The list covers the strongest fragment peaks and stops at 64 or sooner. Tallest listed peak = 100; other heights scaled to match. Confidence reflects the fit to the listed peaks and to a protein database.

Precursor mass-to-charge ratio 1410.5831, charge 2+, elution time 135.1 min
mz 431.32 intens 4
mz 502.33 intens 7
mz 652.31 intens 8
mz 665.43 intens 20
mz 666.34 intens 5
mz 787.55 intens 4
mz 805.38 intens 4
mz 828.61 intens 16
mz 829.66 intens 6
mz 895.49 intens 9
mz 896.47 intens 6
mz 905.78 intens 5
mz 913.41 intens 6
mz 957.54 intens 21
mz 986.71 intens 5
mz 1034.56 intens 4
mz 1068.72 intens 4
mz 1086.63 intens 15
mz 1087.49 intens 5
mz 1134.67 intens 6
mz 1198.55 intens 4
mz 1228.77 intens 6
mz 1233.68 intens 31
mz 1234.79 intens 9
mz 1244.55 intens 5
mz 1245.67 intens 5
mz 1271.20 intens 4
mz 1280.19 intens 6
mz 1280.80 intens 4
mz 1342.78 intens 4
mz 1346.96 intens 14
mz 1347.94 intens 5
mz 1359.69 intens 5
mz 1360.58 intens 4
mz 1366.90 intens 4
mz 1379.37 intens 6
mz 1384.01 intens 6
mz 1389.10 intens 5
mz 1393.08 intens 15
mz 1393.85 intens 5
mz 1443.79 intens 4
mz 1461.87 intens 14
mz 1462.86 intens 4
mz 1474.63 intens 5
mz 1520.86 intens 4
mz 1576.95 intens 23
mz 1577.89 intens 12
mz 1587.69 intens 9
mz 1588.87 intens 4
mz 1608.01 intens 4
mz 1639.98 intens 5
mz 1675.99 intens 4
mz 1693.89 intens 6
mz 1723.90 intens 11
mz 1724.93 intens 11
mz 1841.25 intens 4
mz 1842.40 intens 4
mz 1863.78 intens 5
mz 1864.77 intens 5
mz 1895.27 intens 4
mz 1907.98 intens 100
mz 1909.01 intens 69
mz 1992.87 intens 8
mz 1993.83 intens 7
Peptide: [Carbamidomethyl]-GM[Oxidation]FNETC[Carbamidomethyl]PSFDDIFEEYYAAGQR
Match probability: 70%
Observed mass: 2819.152 Da
Peaks accounted for: y4 (431.32), y5 (502.33), b5 (652.31), y6 (665.43), y6 M+1 (666.34), y7 (828.61), y7 M+1 (829.66), b7-H2O (895.49), b7 (913.41), y8 (957.54), y17^2 (1034.56), y9-H2O (1068.72), y9 (1086.63), y9 M+1 (1087.49), y10 (1233.68), y10 M+1 (1234.79), b10 (1244.55), b10 M+1 (1245.67), y21-H2O^2 (1271.20), y21^2 (1280.19), b11 (1359.69), b11 M+1 (1360.58), y12-H2O (1443.79), y12 (1461.87), y12 M+1 (1462.86), b12 (1474.63), y13 (1576.95), y13 M+1 (1577.89), b13 (1587.69), b13 M+1 (1588.87), y14 (1723.90), y14 M+1 (1724.93), b15 (1863.78), b15 M+1 (1864.77), y16 (1907.98), y16 M+1 (1909.01), b16 (1992.87), b16 M+1 (1993.83)

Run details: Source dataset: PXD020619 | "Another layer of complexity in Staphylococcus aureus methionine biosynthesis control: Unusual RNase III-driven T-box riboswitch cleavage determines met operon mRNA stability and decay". The specimen is from Staphylococcus aureus subsp. aureus str. Newman. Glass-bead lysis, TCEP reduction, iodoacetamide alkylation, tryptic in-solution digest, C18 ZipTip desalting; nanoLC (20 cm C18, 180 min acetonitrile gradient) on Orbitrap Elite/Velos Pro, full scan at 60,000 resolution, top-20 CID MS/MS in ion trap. Experimental condition: strain: Newman; material: cells; medium: chemically defined medium without methionine; treatment: methionine addition after methionine deprivation; dose: 10 mM methionine; time: 60 min after methionine addition; method: Orbitrap Elite, label-free. Protein digestion was performed with trypsin. The fragmentation method was CID. Fragment masses are of low resolution, good to about 0.5 m/z.